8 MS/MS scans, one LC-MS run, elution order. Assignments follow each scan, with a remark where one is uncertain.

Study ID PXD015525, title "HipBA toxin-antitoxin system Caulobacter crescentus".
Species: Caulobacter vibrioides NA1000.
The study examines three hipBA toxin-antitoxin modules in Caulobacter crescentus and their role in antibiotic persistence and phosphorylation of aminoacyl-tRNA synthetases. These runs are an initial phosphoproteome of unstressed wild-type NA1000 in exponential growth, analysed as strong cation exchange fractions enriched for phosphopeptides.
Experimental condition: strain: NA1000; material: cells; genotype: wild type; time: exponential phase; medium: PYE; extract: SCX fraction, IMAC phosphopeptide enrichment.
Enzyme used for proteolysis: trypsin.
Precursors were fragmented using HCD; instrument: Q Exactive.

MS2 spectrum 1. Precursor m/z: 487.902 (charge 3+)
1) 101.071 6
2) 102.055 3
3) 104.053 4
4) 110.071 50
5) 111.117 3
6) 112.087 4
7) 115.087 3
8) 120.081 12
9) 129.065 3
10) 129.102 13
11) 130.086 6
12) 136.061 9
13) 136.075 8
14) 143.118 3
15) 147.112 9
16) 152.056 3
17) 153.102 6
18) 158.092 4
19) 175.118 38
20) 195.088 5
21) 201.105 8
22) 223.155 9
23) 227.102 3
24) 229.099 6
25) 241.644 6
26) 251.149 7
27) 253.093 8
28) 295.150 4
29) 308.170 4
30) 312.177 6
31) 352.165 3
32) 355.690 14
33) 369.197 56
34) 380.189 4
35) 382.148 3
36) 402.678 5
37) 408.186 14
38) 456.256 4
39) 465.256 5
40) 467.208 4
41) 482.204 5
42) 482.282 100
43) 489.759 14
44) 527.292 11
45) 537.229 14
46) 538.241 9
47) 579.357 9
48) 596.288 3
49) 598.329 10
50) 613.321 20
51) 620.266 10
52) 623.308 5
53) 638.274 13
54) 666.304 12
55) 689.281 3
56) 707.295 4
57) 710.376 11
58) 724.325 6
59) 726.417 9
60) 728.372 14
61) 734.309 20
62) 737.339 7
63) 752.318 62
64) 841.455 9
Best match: [Formyl]-ELHETNPMLGHR (90%)
Formula: C61H96N20O20S
Taxon: Caulobacter vibrioides
Measured neutral mass: 1460.684 Da
Residues whose order the peaks leave open: E1-L2
Fragment annotation:
| m/z | ion |
|---|---|
| 175.12 | y1 |
| 312.18 | y2 |
| 369.20 | y3 |
| 482.28 | y4 |
| 241.64 | y4^2 |
| 613.32 | y5 |
| 710.38 | y6 |
| 355.69 | y6^2 |
| 596.29 | y10^2 |
| 408.19 | b3 |
| 537.23 | b4 |
| 638.27 | b5 |
| 752.32 | b6 |
| 158.09 | y1-NH3 |
| 295.15 | y2-NH3 |
| 465.26 | y4-NH3 |
| 620.27 | b5-H2O |
| 734.31 | b6-H2O |
| 538.24 | b9-H2O^2 |
| 380.19 | a3 |
| 724.33 | a6 |
| 195.09 | internal GH |
| 201.11 | internal PM-CO |
| 223.16 | internal LH-CO |
| 229.10 | internal PM |
| 251.15 | internal LH |
| 308.17 | internal LGH |
| 102.06 | imm E |
| 104.05 | imm M |
| 110.07 | imm H |
| 112.09 | imm R-NH3 |

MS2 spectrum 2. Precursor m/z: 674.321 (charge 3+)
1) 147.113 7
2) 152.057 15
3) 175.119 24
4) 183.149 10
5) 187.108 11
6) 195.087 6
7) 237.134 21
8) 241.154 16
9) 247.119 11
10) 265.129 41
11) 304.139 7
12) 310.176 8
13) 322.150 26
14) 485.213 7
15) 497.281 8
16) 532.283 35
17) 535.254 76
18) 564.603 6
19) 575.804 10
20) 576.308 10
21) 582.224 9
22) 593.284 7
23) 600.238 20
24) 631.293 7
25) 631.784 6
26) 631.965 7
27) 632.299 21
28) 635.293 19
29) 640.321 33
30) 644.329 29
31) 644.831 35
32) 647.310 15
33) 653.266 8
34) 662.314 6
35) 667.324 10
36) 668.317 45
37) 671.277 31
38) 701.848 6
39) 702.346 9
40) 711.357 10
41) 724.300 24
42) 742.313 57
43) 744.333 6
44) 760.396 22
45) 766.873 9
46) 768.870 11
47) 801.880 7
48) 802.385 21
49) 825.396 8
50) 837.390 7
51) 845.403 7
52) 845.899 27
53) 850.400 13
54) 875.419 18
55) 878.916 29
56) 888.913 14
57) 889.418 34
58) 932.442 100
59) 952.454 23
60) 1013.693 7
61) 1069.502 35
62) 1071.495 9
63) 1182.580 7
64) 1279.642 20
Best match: [Formyl]-VHGYDAAPIHGDLDQTQR (85%)
Formula: C86H129N27O30
Taxon: Caulobacter vibrioides
Measured neutral mass: 2019.941 Da
Residues whose order the peaks leave open: Q15-Q17
Fragment annotation:
| m/z | ion |
|---|---|
| 175.12 | y1 |
| 532.28 | y4 |
| 647.31 | y5 |
| 760.40 | y6 |
| 875.42 | y7 |
| 932.44 | y8 |
| 1069.50 | y9 |
| 535.25 | y9^2 |
| 1182.58 | y10 |
| 1279.64 | y11 |
| 640.32 | y11^2 |
| 711.36 | y13^2 |
| 768.87 | y14^2 |
| 850.40 | y15^2 |
| 878.92 | y16^2 |
| 631.97 | y17^3 |
| 265.13 | b2 |
| 322.15 | b3 |
| 485.21 | b4 |
| 600.24 | b5 |
| 671.28 | b6 |
| 742.31 | b7 |
| 952.45 | b9 |
| 667.32 | y12-NH3^2 |
| 247.12 | b2-H2O |
| 304.14 | b3-H2O |
| 582.22 | b5-H2O |
| 653.27 | b6-H2O |
| 724.30 | b7-H2O |
| 1071.50 | b10-H2O |
| 237.13 | a2 |
| 668.32 | prec-H2O^3 |
| 195.09 | internal HG |

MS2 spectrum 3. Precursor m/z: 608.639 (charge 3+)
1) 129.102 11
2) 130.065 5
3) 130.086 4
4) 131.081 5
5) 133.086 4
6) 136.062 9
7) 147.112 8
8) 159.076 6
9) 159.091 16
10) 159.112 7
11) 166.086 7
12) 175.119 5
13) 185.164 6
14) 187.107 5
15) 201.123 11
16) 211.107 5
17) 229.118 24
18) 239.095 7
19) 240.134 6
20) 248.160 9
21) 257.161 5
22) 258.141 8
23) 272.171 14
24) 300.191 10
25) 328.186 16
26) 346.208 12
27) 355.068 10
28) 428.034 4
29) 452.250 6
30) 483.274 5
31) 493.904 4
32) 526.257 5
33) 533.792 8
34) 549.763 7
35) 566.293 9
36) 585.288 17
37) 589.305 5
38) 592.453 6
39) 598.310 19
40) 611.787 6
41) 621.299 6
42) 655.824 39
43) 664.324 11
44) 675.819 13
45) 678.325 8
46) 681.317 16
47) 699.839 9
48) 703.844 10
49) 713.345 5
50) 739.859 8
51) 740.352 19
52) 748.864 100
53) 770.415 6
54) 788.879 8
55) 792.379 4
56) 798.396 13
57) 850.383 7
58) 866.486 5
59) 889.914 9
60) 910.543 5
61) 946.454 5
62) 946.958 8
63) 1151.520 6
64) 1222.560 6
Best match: [Formyl]-SLVWDEAENRIHAQK (85%)
Formula: C79H122N24O26
Taxon: Caulobacter vibrioides
Measured neutral mass: 1822.895 Da
Residues whose order the peaks leave open: S1-L2, A7-E8, N9-H12, A13-Q14
Fragment annotation:
| m/z | ion |
|---|---|
| 147.11 | y1 |
| 346.21 | y3 |
| 866.49 | y7 |
| 533.79 | y9^2 |
| 598.31 | y10^2 |
| 655.82 | y11^2 |
| 748.86 | y12^2 |
| 798.40 | y13^2 |
| 229.12 | b2 |
| 328.19 | b3 |
| 739.86 | b12^2 |
| 129.10 | y1-H2O |
| 130.09 | y1-NH3 |
| 257.16 | y2-H2O |
| 258.14 | y2-NH3 |
| 589.31 | y10-H2O^2 |
| 740.35 | y12-NH3^2 |
| 211.11 | b2-H2O |
| 201.12 | a2 |
| 300.19 | a3 |
| 159.09 | imm W |

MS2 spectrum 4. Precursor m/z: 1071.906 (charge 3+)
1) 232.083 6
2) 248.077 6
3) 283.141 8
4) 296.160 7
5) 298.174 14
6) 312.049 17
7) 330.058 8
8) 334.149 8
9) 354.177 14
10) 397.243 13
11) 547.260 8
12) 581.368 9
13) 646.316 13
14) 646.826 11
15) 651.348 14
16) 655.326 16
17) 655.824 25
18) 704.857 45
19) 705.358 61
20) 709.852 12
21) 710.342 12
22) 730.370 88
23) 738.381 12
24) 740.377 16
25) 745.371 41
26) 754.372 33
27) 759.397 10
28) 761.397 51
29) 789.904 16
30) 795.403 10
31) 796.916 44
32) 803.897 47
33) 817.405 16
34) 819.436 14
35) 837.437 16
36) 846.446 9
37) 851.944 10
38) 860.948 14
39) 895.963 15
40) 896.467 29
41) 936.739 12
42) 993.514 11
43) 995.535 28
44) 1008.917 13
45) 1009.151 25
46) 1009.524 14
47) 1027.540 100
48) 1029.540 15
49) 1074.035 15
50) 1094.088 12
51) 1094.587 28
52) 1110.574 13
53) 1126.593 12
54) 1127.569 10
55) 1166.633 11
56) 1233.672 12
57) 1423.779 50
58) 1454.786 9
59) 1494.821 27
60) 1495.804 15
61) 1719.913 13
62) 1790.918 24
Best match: not identified
Measured neutral mass: 3212.696 Da

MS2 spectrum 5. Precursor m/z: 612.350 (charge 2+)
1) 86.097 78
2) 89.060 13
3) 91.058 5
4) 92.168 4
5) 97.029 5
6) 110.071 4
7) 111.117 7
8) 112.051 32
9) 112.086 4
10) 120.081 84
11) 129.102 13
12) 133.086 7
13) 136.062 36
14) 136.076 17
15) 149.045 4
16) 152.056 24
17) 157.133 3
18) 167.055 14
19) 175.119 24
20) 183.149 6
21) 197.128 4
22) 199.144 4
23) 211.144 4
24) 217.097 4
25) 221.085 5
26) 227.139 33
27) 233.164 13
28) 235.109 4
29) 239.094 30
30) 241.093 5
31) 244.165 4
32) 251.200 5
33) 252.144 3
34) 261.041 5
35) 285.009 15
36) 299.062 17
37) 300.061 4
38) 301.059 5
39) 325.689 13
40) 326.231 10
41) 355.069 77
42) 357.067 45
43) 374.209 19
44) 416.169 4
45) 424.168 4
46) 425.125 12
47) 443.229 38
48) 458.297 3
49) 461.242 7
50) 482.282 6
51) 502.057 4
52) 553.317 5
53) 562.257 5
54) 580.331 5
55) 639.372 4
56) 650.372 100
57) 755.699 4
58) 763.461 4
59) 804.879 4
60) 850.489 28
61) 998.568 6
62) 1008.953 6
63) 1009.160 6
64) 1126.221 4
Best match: [Formyl]-VVFSLPAGLHR (90%)
Formula: C57H90N16O14
Taxon: Caulobacter vibrioides
Measured neutral mass: 1222.685 Da
Residues whose order the peaks leave open: V1-V2, G8-H10
Fragment annotation:
| m/z | ion |
|---|---|
| 175.12 | y1 |
| 482.28 | y4 |
| 553.32 | y5 |
| 650.37 | y6 |
| 325.69 | y6^2 |
| 763.46 | y7 |
| 850.49 | y8 |
| 227.14 | b2 |
| 374.21 | b3 |
| 461.24 | b4 |
| 443.23 | b4-H2O |
| 199.14 | a2 |
| 183.15 | internal LP-CO |
| 211.14 | internal LP |
| 217.10 | internal FS-H2O |
| 235.11 | internal FS |
| 86.10 | imm L/I |
| 110.07 | imm H |
| 112.09 | imm R-NH3 |
| 120.08 | imm F |

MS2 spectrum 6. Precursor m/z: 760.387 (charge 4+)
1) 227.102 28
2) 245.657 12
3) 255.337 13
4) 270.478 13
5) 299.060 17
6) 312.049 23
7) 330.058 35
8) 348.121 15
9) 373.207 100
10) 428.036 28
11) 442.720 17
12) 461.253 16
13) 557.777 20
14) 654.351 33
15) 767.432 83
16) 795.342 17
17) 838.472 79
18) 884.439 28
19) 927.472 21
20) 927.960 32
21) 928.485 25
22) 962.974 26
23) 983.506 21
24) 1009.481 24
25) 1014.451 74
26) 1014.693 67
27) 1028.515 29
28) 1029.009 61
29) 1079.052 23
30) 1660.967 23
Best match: [Formyl]-LGRLDAIAM[Oxidation]EAAEQTGRLDVPEVADPEK (35%)
Measured neutral mass: 3037.519 Da
Fragment annotation:
| m/z | ion |
|---|---|
| 373.21 | y3 |
| 884.44 | y8 |
| 442.72 | y8^2 |
| 983.51 | y9 |
| 927.47 | y17^2 |
| 962.97 | y18^2 |
| 654.35 | b6 |
| 767.43 | b7 |
| 838.47 | b8 |
| 557.78 | b10^2 |
| 1028.52 | b19^2 |
| 227.10 | internal PE |
| 348.12 | internal AM[Oxidation]E |
| 1029.01 | b19^2 M+1 |

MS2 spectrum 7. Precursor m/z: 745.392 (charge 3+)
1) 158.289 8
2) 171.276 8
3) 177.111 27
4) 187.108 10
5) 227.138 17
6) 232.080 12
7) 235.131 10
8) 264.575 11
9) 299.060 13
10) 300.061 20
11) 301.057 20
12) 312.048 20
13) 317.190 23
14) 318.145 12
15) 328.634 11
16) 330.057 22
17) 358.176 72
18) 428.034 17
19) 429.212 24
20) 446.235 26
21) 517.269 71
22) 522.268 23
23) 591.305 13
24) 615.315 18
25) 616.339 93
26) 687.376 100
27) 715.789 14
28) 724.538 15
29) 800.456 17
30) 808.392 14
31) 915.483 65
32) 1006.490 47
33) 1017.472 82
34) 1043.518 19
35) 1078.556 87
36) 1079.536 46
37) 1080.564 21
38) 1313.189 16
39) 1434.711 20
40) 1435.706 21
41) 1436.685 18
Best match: [Formyl]-VVMAGKPFGQIYDLAVAEAAR (90%)
Formula: C101H160N26O29S
Taxon: Caulobacter vibrioides
Measured neutral mass: 2233.154 Da
Residues whose order the peaks leave open: V1-V2, G5-G9, Y12-D13, A19-R21
Fragment annotation:
| m/z | ion |
|---|---|
| 317.19 | y3 |
| 446.24 | y4 |
| 517.27 | y5 |
| 616.34 | y6 |
| 687.38 | y7 |
| 800.46 | y8 |
| 1078.56 | y10 |
| 227.14 | b2 |
| 358.18 | b3 |
| 429.21 | b4 |
| 915.48 | b9 |
| 1043.52 | b10 |
| 522.27 | b10^2 |
| 1434.71 | b13 |
| 1435.71 | b13 M+1 |

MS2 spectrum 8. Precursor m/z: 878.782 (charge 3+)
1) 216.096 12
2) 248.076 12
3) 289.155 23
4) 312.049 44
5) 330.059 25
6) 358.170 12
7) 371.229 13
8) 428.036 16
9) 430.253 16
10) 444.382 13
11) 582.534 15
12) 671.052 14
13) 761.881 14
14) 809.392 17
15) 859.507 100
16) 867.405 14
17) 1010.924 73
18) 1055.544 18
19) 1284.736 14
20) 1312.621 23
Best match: [Formyl]-FLSQPFHVAEQFTNTPGAFVQLK (35%)
Measured neutral mass: 2633.324 Da
Fragment annotation:
| m/z | ion |
|---|---|
| 859.51 | y8 |
| 430.25 | y8^2 |
| 289.16 | b2 |
| 1055.54 | b9 |
| 1312.62 | b11 |
| 371.23 | y3-NH3 |
| 358.17 | b3-H2O |
| 867.41 | b7-H2O |